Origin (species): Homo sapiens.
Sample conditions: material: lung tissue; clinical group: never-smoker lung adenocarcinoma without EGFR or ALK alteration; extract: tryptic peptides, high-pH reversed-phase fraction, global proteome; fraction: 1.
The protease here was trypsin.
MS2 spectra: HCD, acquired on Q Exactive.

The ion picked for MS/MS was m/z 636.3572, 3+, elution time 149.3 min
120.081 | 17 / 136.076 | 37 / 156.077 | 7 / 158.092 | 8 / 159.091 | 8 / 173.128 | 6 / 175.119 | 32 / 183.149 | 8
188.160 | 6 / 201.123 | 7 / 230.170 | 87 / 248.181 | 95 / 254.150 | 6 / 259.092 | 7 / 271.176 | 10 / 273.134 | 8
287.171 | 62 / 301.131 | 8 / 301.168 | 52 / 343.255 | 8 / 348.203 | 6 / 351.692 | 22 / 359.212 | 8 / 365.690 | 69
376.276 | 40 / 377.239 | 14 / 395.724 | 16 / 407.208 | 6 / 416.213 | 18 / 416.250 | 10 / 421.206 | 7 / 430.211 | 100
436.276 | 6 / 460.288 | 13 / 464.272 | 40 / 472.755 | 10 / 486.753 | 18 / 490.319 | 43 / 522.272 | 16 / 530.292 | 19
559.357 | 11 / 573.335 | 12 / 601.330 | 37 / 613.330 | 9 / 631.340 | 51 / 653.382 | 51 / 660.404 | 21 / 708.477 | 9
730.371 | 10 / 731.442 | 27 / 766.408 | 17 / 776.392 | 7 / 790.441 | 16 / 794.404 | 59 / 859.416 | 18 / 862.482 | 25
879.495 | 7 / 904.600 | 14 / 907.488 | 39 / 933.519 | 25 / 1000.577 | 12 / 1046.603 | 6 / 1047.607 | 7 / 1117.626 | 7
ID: (+229.16)-WNTYIPLHYNK(+229.16) - 99%
Chemical formula: C86[13C]8H137N19[15N]2O21
Mass error: -0.5 ppm
Explained intensity: 37%
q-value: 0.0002
Taxon: Homo sapiens
Measured neutral mass: 1906.050 Da
Order not fixed by the main ion series: P6-L7
Ion assignments:
immonium Y 136.076
immonium W 159.091
whole tag 230.170
internal PLH 348.203
y1 376.276
y4^2+ 395.724
b1 416.250
y2 490.319
b2 530.292
b3-H2O 613.330
b3 631.340
y3 653.382
a4 766.408
b4-H2O 776.392
y4 790.441
b4 794.404
a5 879.495
b5 907.488
y6 1000.577
b7 1117.626
Further peaks fit a co-eluting peptide: (+229.16)-FSHEEIAMATVTALR/3 at m/z 635.67, with y1 175.119, y4 460.288, b2 464.272, y5 559.357, b3 601.330, y6 660.404, b4 730.371, y7 731.442, b5 859.416, y8 862.482, y9 933.519, y10 1046.603